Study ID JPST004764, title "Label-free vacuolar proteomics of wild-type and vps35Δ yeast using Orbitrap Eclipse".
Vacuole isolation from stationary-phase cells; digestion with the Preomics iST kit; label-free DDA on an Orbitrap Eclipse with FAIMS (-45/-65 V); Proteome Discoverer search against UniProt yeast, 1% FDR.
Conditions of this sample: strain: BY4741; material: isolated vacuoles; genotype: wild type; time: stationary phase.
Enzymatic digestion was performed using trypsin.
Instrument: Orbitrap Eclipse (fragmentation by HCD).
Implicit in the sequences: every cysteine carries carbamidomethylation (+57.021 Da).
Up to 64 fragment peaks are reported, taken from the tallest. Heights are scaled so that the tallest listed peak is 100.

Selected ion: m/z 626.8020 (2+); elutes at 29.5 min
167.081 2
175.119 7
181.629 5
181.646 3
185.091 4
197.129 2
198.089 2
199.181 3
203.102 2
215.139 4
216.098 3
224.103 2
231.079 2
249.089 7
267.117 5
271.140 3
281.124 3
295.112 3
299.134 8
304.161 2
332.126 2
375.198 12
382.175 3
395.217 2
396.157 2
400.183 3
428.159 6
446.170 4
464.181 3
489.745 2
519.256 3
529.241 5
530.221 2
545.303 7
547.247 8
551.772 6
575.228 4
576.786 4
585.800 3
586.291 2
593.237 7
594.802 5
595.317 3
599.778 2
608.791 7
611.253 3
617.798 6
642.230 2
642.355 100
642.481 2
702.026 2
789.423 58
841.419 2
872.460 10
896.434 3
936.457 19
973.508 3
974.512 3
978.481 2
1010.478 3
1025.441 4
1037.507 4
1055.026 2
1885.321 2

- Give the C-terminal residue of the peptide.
  Arginine, i.e. R.

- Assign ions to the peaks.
  175.119 (y1) | 185.091 (TT-18 internal) | 198.089 (b3-18) | 203.102 (TT internal) | 216.098 (b3) | 231.079 (TM[Oxidation]-18 internal) | 249.089 (TM[Oxidation] internal) | 267.117 (M[Oxidation]F-28 internal) | 295.112 (M[Oxidation]F internal) | 299.134 (b4-18) | 304.161 (y2) | 375.198 (y3) | 395.217 (y7^2+) | 396.157 (TM[Oxidation]F internal) | 400.183 (b5-64) | 446.170 (b5-18) | 464.181 (b5) | 519.256 (y9^2+) | 545.303 (y5) | 547.247 (b6-64) | 593.237 (b6-18) | 594.802 (precursor-64^2+) | 611.253 (b6) | 617.798 (precursor-18^2+) | 642.355 (y6) | 789.423 (y7) | 872.460 (y8-64) | 936.457 (y8) | 973.508 (y9-64) | 974.512 (y9-64 isotope) | 1037.507 (y9)

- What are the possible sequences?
  GGTTM[Oxidation]FPGIAER (prob. 99%)

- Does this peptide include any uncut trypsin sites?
  No, none.

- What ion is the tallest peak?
  Ion: y6. m/z: 642.355. Corresponds to the last 6 residues (PGIAER), charge 1+.

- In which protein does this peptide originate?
  Actin (ACT1, P60010), residues 301 to 312.

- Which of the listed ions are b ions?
  b3, b5 and b6.